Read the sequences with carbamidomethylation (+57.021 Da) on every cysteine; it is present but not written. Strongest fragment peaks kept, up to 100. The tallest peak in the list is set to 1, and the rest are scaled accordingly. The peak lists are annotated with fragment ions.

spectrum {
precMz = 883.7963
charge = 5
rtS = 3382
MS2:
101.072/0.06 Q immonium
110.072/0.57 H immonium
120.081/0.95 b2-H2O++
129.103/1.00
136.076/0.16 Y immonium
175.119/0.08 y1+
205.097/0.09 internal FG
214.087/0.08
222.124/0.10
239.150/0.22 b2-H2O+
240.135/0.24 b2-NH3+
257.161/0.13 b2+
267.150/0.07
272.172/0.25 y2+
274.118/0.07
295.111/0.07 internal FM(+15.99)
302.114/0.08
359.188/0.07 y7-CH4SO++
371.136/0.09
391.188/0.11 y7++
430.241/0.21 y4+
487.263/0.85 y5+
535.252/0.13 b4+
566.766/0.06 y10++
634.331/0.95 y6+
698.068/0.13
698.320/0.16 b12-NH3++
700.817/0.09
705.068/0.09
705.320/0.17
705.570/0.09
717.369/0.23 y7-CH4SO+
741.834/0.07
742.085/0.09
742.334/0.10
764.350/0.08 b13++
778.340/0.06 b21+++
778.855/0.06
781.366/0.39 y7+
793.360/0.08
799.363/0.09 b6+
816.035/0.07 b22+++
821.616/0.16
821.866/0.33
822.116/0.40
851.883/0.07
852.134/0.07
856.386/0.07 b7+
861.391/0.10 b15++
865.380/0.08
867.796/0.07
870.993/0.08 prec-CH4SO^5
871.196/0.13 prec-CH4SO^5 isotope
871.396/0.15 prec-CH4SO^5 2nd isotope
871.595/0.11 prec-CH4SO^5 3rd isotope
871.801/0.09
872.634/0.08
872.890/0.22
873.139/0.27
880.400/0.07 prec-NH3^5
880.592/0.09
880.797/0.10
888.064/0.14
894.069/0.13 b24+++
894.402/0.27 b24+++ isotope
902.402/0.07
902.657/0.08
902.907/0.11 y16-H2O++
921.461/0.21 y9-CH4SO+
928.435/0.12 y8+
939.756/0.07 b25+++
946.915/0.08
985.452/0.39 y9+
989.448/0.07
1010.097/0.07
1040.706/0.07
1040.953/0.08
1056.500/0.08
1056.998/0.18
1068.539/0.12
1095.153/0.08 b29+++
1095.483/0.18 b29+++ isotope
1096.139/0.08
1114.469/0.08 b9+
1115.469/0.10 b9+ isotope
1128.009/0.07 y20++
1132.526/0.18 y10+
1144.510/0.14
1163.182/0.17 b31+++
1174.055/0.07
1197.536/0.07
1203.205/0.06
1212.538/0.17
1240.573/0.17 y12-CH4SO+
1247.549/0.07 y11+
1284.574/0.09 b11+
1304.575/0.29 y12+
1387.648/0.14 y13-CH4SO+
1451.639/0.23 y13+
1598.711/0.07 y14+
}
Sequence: KQYDTYGEEGLKDGHQSSHGDIFSHFFGDFGFM(+15.99)FGGTPR
Match confidence: 99%
Formula: C199H272N52O62S
Calculated mass: 4413.9450 Da
Precursor error: +0.0 ppm
Share of listed intensity explained: 62%
Protein's organism: Homo sapiens
Measured neutral mass: 4413.945 Da

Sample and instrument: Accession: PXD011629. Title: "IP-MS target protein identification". The protease used was trypsin. Fragmentation | HCD.